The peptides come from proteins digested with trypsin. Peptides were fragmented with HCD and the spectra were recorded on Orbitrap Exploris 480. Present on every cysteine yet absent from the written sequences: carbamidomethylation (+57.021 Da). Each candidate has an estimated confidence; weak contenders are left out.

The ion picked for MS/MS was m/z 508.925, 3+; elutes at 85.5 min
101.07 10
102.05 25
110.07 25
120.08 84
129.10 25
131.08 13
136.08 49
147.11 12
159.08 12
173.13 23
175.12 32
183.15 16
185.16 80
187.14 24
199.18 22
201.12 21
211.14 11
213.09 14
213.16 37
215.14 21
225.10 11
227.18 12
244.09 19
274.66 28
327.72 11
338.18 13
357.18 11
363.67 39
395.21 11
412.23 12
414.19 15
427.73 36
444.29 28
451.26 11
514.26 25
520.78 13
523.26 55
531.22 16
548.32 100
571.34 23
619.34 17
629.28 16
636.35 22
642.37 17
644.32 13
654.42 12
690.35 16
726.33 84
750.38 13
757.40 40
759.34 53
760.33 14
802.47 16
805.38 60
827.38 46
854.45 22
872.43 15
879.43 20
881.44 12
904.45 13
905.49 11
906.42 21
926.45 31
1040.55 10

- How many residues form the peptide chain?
  Number of residues: 12.

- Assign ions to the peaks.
  175.12 → y1 +R
338.18 → y2 +Y
451.26 → y3 +L
548.32 → y4 +P
274.66 → y4²⁺
619.34 → y5 +A
881.44 → y7 +DF
644.32 → b5
759.34 → b6 +D
906.42 → b7 +F
357.18 → internal-NEL
102.05 → immonium E
120.08 → immonium F
136.08 → immonium Y

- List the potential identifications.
  1) MRNELDFAPLYR (confidence 99%)
Probable second peptide in the scan: HSLGQLNELIVTPDMHAR, charge 4, m/z 508.52; its peaks: b2 225.10, b4 395.21, y4 514.26, b5 523.26, y5 629.28, b6 636.35, y6 726.33, y7 827.38, b8 879.43, y8 926.45